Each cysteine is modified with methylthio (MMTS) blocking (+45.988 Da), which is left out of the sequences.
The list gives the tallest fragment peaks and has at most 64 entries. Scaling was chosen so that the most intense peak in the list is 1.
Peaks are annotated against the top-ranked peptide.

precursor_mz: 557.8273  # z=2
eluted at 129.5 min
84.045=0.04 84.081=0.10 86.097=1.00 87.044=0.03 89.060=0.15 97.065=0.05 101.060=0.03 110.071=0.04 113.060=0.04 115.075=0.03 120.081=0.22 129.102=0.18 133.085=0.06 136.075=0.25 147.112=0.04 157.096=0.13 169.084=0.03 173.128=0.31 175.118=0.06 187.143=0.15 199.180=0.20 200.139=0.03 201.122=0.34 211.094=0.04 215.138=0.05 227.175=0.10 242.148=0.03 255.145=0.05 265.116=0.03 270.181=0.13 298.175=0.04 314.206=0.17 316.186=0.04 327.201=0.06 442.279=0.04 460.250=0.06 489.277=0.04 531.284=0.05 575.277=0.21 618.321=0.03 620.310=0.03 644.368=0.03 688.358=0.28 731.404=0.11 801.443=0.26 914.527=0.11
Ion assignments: 175.118 (y1), 460.250 (y4), 575.277 (y5), 688.358 (y6), 801.443 (y7), 914.527 (y8), 201.122 (b2), 314.206 (b3), 173.128 (a2), 129.102 (internal-VG-CO), 157.096 (internal-VG), 199.180 (internal-LL-CO), 227.175 (internal-LL), 84.045 (E-H2O immonium), 86.097 (L/I immonium)
Ranked matches:
* SLLLLDEVGR (99%)
PTMs: none
Elemental formula: C49H87N13O16
Precursor error: +0.6 ppm
Share of listed intensity explained: 63%
Source protein: DNA mismatch repair protein MSH3 (MSH3, P25336)
Position in protein: 865-874
Neutral mass: 1113.640 Da

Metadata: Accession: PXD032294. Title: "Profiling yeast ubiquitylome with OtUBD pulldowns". The sample is from Saccharomyces cerevisiae. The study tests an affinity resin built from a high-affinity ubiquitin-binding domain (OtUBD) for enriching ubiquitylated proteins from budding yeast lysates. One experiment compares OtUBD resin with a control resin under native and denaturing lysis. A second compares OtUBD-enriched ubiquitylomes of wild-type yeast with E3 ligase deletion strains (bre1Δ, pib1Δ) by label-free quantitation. Sample conditions: material: whole cell lysate, affinity pulldown eluate; medium: YPD; time: mid-exponential phase. Protease: trypsin. The spectra were recorded on Q Exactive.